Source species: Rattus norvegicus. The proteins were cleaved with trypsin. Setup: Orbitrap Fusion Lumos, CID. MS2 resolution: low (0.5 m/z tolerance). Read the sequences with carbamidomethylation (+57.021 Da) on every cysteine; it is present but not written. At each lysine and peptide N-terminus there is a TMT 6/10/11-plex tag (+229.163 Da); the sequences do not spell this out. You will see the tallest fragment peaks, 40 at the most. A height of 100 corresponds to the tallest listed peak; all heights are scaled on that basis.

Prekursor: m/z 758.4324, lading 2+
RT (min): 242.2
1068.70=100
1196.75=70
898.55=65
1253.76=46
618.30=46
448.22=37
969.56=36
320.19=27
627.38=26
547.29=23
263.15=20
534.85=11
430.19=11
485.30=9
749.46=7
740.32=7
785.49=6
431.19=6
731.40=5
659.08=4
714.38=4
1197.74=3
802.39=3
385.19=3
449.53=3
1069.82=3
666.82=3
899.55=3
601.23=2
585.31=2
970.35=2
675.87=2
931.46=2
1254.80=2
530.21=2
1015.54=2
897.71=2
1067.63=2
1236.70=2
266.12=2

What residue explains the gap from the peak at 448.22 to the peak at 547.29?
With a residue mass of 99.07, valine (V) matches the gap of 99.07.

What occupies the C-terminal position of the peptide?
Phenylalanine, written F.

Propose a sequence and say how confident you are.
IEIEAIAVQGPF
Reliability: 0.99
Close rivals: none found

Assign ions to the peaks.
y2 at 263.15, y3 at 320.19, y4 at 448.22, y5 at 547.29, y6 at 618.30, y7 at 731.40, y8 at 802.39, y9 at 931.46, b3 at 585.31, b5 at 785.49, b6 at 898.55, b7 at 969.56, b8 at 1068.70, b9 at 1196.75, b10 at 1253.76, y4-H2O at 430.19, y6-NH3 at 601.23, b10-NH3 at 1236.70, precursor-H2O^2 at 749.46, b6 isotope at 899.55, b8 isotope at 1069.82, b9 isotope at 1197.74, b10 isotope at 1254.80

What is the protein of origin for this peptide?
2-iminobutanoate/2-iminopropanoate deaminase (Rida, P52759), residues 121 to 132.

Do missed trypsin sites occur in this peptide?
The peptide contains none.

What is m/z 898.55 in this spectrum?
You are looking at b6 at m/z 898.55, which corresponds to the first 6 residues (IEIEAI), charge 1+.

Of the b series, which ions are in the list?
b3, b5, b6, b7, b8, b9 and b10.